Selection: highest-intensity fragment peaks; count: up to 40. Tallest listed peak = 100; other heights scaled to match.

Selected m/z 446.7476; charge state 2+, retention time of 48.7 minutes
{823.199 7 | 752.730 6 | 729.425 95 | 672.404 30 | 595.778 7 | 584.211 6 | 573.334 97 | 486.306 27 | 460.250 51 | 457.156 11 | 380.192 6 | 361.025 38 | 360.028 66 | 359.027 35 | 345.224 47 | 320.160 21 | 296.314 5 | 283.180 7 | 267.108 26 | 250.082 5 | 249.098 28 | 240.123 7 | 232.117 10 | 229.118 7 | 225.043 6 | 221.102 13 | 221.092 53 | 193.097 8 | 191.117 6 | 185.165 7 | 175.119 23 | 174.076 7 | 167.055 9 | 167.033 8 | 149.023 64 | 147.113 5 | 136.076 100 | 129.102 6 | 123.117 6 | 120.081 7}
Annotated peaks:
ion	m/z
y1	175.119
y3	345.224
y4	460.250
y5	573.334
y6	672.404
y7	729.425
b2	221.092
b3	320.160
a2	193.097
internal LD	229.118
immonium Y	136.076
Potential peptides:
  YGVLDAVR (99%)
Modifications: none
Elemental formula: C40H65N11O12
Calculated monoisotopic mass: 891.4814 Da
Mass error: -0.9 ppm
Matched intensity: 55%
Source protein: Polyribonucleotide nucleotidyltransferase (pnp, A0A2K8U6C0)
Position in protein: 269-276
Observed mass: 891.481 Da
Residues whose order the peaks leave open: A6-V7

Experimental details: Species sampled: Candidatus Thiodictyon syntrophicum str. Cad16. Purple sulfur bacterium str. Cad16T cultures were incubated in dialysis bags in the Lake Cadagno chemocline for three months. Samples were taken during day (light) and night (dark) to compare the proteome by label-free quantitative proteomics. Sample details: strain: Cad16T; genome: GCA_002813775.1; material: cells from in situ dialysis bag culture; medium: autotrophic Pfennig's medium II; setting: Lake Cadagno chemocline, in situ. Protein cleavage by trypsin. Which instrument and fragmentation? Q Exactive and HCD.